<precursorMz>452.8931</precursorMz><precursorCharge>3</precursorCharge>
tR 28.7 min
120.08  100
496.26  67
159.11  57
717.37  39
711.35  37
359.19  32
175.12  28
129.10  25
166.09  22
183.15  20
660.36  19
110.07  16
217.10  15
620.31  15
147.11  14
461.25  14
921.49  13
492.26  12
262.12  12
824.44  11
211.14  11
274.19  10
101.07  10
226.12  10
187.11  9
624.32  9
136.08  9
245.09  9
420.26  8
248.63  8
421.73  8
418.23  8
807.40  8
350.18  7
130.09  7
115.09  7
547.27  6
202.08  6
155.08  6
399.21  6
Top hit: FNSSPLSQPSHR
Probability: 0.99
Modifications: none
Calculated monoisotopic mass: 1355.6582 Da
Bonds covered: 8 of 11
Taxon: Drosophila melanogaster
Fragment ions: Imm-Q 101.07, Imm-H 110.07, Imm-F 120.08, y1 175.12, internal PL-CO 183.15, internal NS 202.08, internal PL 211.14, internal QP 226.12, b2-NH3 245.09, y4^2+ 248.63, b2 262.12, y3 399.21, y8^2+ 461.25, y4 496.26, y5 624.32, y6 711.35, y7 824.44, y8 921.49

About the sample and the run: Sampled organism(s): Drosophila melanogaster. Digestion enzyme: trypsin. MS/MS on Q Exactive, fragmentation by HCD.